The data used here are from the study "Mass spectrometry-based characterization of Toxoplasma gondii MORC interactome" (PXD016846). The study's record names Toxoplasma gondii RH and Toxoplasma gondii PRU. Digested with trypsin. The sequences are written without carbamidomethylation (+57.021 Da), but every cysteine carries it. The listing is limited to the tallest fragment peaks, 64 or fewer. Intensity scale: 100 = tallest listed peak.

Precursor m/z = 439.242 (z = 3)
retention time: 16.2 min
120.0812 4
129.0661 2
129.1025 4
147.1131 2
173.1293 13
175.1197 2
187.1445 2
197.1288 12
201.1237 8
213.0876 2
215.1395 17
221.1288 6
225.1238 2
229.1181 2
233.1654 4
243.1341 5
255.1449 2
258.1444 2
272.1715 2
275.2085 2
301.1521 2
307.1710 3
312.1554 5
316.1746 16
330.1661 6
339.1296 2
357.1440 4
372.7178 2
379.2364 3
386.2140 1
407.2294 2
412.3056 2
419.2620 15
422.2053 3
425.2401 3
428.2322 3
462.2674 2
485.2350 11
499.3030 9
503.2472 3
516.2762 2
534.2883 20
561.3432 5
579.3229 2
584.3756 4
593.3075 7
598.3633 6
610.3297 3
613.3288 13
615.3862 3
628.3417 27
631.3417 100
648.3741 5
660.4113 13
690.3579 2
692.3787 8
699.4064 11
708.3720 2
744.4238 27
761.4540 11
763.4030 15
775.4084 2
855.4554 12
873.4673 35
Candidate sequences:
#1 EISIELPDGSKK	0.99
Modifications: none
Calculated mass: 1314.7031 Da
From protein: threonine--tRNA ligase (BN1205_007520, B9Q2S1)
Position in protein: 118-129
Protein's organism: Toxoplasma gondii
Residues whose order the peaks leave open: E1-I2, G9-S10
Peak labels:
- y(1), 147.11
- y(2), 275.21
- y(4), 419.26
- y(5), 534.29
- y(6), 631.34
- y(6)++, 316.17
- y(7), 744.42
- y(7)++, 372.72
- y(8), 873.47
- b(2), 243.13
- b(3), 330.17
- y(1)-H2O, 129.10
- y(5)-H2O, 516.28
- y(6)-H2O, 613.33
- y(6)-H2O++, 307.17
- y(8)-H2O, 855.46
- y(8)-H2O++, 428.23
- b(2)-H2O, 225.12
- b(3)-H2O, 312.16
- b(4)-H2O, 425.24
- a(2), 215.14
- internal IS-CO, 173.13
- internal IS, 201.12
- internal PD, 213.09
- internal PDGS, 357.14
- internal PDGSK, 485.24